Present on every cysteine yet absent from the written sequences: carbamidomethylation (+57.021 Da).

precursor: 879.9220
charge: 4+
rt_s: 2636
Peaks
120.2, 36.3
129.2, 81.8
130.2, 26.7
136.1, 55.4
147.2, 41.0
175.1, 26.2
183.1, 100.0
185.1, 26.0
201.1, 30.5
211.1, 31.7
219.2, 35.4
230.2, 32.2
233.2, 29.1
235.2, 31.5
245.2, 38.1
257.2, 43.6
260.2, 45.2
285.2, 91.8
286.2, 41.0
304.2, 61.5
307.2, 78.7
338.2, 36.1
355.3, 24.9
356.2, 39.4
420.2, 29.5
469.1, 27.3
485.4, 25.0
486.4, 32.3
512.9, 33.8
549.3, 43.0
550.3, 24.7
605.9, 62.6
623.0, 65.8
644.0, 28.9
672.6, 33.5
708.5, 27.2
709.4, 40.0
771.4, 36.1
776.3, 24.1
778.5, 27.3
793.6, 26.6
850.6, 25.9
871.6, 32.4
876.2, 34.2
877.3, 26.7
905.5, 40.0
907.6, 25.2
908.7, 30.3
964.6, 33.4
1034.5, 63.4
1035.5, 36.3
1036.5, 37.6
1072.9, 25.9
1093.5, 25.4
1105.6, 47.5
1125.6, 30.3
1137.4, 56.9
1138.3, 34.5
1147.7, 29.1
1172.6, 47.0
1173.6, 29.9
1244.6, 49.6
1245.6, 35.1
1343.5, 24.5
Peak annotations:
285.2: b2
129.2: y1-18
307.2: y2
623.0: y10(2+)
1034.5: y8
605.9: b16(3+)
1137.4: b20(2+)
1244.6: y10
257.2: a2
549.3: y4
147.2: y1
905.5: y7
356.2: b3
120.2: imm(F)
1035.5: y8+i
771.4: b7
1245.6: y10+i
672.6: b18(3+)
964.6: b17(2+)
871.6: b23(3+)
420.2: y3
1147.7: y9
850.6: b15(2+)
485.4: b4
776.3: y6
Suggested sequence: HFAETGKPLFSSHM[+15.9949]IDLSEEPIEENIEICK
Probability: 75%
Runners-up: HFAETGKPLFSSHM[+15.9949]IDLSEEPLEENIEICK (confidence 20%)
Observed mass: 3515.659 Da

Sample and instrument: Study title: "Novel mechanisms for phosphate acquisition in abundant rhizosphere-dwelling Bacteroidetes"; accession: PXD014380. The sample derives from Flavobacterium sp. 316. Experimental condition: strain: DSM2064 (UW101); treatment: phosphate replete; dose: 1.4 mM KH2PO4; medium: Minimal A medium with glucose. Proteolysis was carried out with trypsin. The mass spectrometer used for acquisition was Orbitrap Fusion ETD. Fragments were measured at unit resolution, so match them within 0.5 m/z.